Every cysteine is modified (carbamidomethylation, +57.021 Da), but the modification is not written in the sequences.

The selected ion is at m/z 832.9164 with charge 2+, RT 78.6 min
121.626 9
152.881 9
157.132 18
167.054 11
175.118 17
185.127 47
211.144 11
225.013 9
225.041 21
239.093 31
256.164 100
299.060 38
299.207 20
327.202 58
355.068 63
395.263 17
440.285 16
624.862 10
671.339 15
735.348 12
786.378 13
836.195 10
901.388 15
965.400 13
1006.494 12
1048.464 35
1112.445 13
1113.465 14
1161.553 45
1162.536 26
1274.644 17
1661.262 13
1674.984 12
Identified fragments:
256.16  b3
327.20  b4
185.13  b2
1161.55  y10-64
1048.46  y9-64
299.21  a4
157.13  a2
175.12  y1
440.29  b5
965.40  y8
735.35  y6
Call: ALAAILFDDEANM[+15.9949]VR, 99%
Modifications: oxidation on M13; Chemical formula: C72H117N19O24S; Mass error: -3.4 ppm; Matched intensity: 49%; Bond coverage: 7 of 14; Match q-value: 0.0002; Species: Nitrospira moscoviensis; Stretches of unproven order: A1-L2, L6-F7, E10-V14

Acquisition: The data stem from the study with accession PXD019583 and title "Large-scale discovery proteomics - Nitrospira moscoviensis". The sample was prepared from Nitrospira moscoviensis. Recorded for this sample: run type: fraction series; strain: M-1; genome: NZ_CP011801.1; material: cells; medium: NOB mineral salts medium with nitrite; setting: membrane bioreactor, steady state; extract: soluble protein fraction, high pH reversed-phase fractionated; fraction: high pH fraction 5. Digestion was done with trypsin. Instrument | Q Exactive.